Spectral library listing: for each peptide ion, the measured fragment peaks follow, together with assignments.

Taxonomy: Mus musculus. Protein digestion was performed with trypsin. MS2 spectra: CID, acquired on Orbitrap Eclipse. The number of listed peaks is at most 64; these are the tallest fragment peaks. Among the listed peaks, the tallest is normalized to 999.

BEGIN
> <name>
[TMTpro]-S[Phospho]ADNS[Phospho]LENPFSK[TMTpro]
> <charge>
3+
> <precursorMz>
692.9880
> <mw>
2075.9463
m/z, intensità, assegnazione
382.734, 218, y4-H2O++
391.740, 999, y4++
430.750, 71, 
433.782, 77, 
439.755, 103, y5-H2O++
448.761, 469, y5++
451.320, 781, y1+
477.717, 84, 
498.305, 203, 
502.328, 78, 
504.769, 73, y6-NH3++
513.280, 79, y6++
538.352, 768, y2+
586.798, 132, 
591.225, 158, 
597.837, 104, 
599.258, 262, 
611.629, 79, 
620.292, 91, 
620.625, 261, 
621.997, 170, 
627.299, 178, 
628.535, 221, 
641.311, 75, 
643.838, 337, 
644.028, 95, 
644.284, 78, 
645.652, 135, 
648.248, 132, 
648.318, 195, 
648.648, 310, 
654.312, 314, 
664.654, 103, 
664.985, 170, 
666.319, 139, 
670.916, 139, 
673.608, 140, 
673.770, 72, 
673.982, 82, 
675.434, 81, 
677.272, 114, 
680.982, 214, 
685.421, 211, y3+
753.883, 110, 
756.315, 111, 
761.793, 99, 
770.308, 165, 
782.472, 374, y4+
802.381, 73, 
804.818, 160, 
813.823, 134, 
860.403, 108, 
896.511, 110, y5+
900.894, 86, 
903.910, 99, 
909.406, 74, 
909.902, 340, 
911.410, 187, 
954.425, 146, b6-H3PO4+
958.892, 122, 
1083.472, 76, b7-H3PO4+
1181.444, 427, b7+
1295.486, 805, b8+
1903.745, 76, 
END
Match confidence: 99%

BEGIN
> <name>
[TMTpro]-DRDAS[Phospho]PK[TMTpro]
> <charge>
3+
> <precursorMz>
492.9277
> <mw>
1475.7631
m/z, intensità, assegnazione
346.189, 30, b3++
381.708, 12, b4++
390.713, 12, 
415.719, 14, 
416.219, 385, b5-H3PO4++
444.935, 11, 
454.267, 36, 
459.942, 41, 
460.272, 999, precursor-H3PO4+++
460.599, 286, 
466.274, 44, 
548.374, 225, y2+
609.334, 51, 
609.834, 71, 
611.339, 45, 
611.841, 54, 
612.342, 70, 
658.322, 14, 
658.822, 22, 
660.328, 14, 
660.829, 15, 
661.331, 22, 
END
Match confidence: 95%